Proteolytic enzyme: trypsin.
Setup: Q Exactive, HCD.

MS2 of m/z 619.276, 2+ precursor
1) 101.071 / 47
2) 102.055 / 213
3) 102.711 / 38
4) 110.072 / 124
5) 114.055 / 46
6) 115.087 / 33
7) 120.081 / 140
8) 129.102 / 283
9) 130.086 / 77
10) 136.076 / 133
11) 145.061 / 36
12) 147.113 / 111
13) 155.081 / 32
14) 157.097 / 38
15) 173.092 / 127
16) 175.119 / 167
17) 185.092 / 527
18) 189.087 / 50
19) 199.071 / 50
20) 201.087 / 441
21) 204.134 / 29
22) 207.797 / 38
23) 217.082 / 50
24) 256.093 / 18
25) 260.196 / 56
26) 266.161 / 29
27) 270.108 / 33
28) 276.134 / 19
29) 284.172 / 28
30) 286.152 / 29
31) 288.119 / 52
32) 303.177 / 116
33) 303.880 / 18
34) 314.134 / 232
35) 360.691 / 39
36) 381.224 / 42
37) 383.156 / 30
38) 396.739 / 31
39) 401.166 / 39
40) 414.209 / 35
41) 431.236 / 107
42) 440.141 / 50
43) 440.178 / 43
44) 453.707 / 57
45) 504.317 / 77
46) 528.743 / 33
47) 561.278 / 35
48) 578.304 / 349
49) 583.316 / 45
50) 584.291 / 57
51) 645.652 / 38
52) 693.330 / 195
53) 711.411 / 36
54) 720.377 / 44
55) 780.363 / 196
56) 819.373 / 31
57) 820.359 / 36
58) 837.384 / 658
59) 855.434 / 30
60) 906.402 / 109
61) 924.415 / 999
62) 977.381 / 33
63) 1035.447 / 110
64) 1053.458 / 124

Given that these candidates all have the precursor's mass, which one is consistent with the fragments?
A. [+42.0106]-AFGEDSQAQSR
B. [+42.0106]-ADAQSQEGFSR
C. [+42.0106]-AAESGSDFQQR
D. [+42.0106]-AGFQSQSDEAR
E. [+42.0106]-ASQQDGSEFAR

Choice C ([+42.0106]-AAESGSDFQQR). Compare the matched b and y ions: 2 for A, 2 for B, 13 for C, 2 for D and 3 for E.

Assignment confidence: 99%
Matched peaks:
175.119 y1 +R
303.177 y2 +Q
431.236 y3 +Q
578.304 y4 +F
693.330 y5 +D
780.363 y6 +S
837.384 y7 +G
924.415 y8 +S
1053.458 y9 +E
114.055 b1 +[+42.0106]-A
185.092 b2 +A
314.134 b3 +E
401.166 b4 +S
286.152 y2-NH3
414.209 y3-NH3
561.278 y4-NH3
819.373 y7-H2O
820.359 y7-NH3
906.402 y8-H2O
453.707 y8-H2O++
1035.447 y9-H2O
383.156 b4-H2O
440.178 b5-H2O
157.097 a2
145.061 internal-SG
173.092 internal-AE-CO
189.087 internal-ES-CO
199.071 internal-ES-H2O
201.087 internal-AE
217.082 internal-ES
270.108 internal-AES-H2O
276.134 internal-FQ
288.119 internal-AES
101.071 Q immonium
102.055 E immonium
120.081 F immonium